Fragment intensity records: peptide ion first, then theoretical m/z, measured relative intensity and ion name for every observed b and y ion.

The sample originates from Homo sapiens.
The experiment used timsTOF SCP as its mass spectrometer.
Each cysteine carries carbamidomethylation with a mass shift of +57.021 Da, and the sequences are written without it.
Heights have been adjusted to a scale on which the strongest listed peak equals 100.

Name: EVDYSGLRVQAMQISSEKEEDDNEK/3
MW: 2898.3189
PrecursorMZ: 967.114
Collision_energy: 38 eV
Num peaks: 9
390.198 31 y(3)
503.720 100 y(8)++
505.225 39 y(4)
739.359 78 b(13)++
878.337 39 y(7)
920.447 27 b(8)
1198.058 54 b(21)++
1222.507 42 y(10)
1422.623 16 y(12)

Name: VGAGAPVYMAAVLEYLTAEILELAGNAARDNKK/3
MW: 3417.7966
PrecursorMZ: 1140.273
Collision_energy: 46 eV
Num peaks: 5
356.193 100 b(5)
389.251 79 y(3)
453.246 77 b(6)
552.314 56 b(7)
988.492 16 b(11)

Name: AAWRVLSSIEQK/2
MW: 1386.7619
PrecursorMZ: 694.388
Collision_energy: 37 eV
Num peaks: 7
275.171 100 y(2)
485.262 60 b(4)
604.330 32 y(5)
697.414 65 b(6)
784.446 65 b(7)
984.562 82 b(9)
1113.605 16 b(10)

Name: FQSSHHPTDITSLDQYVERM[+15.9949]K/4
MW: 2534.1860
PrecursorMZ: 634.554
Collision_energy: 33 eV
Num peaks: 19
276.134 58 b(2)
421.215 7 y(6)++
450.249 53 y(3)
542.758 67 y(8)++
575.767 60 b(10)++
579.292 59 y(4)
587.257 52 b(5)
626.291 97 b(11)++
642.816 16 y(10)++
678.360 70 y(5)
693.340 67 y(11)++
724.316 27 b(6)
807.396 48 y(13)++
841.424 74 y(6)
857.919 100 y(14)++
906.446 41 y(15)++
969.482 80 y(7)
974.975 83 y(16)++
1084.509 61 y(8)

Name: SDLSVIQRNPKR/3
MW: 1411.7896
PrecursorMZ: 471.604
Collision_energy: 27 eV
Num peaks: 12
303.214 3 y(2)
316.150 5 b(3)
335.709 10 y(5)++
399.738 15 y(6)++
400.267 8 y(3)
403.182 4 b(4)
456.280 17 y(7)++
505.815 24 y(8)++
514.310 14 y(4)
549.331 100 y(9)++
605.873 21 y(10)++
663.386 10 y(11)++

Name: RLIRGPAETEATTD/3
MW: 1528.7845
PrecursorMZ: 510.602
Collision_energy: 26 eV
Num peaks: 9
235.092 34 y(2)
336.140 29 y(3)
447.269 35 b(8)++
497.793 31 b(9)++
539.378 31 b(4)
562.315 79 b(10)++
597.833 71 b(11)++
648.357 100 b(12)++
698.881 46 b(13)++

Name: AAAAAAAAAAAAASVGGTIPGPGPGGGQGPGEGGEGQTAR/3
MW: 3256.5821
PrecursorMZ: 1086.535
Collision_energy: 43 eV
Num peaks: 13
285.156 75 b(4)
356.193 35 b(5)
427.230 66 b(6)
498.267 84 b(7)
569.304 49 b(8)
640.341 36 b(9)
711.378 67 b(10)
782.416 31 b(11)
853.453 61 b(12)
1011.522 100 b(14)
1017.485 6 y(23)++
1203.076 19 y(28)++
1511.683 14 y(17)

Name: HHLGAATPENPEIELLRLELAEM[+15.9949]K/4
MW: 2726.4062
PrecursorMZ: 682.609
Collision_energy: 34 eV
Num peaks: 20
275.125 48 b(2)
388.209 62 b(3)
423.191 75 y(3)
445.231 58 b(4)
457.728 52 b(9)++
516.268 47 b(5)
587.305 46 b(6)
607.312 31 y(5)
616.358 64 y(10)++
627.797 68 b(12)++
680.879 100 y(11)++
688.353 80 b(7)
737.421 87 y(12)++
801.942 74 y(13)++
805.402 85 b(15)++
849.439 53 y(7)
850.469 58 y(14)++
907.490 79 y(15)++
1020.538 70 y(17)++
1028.491 27 b(10)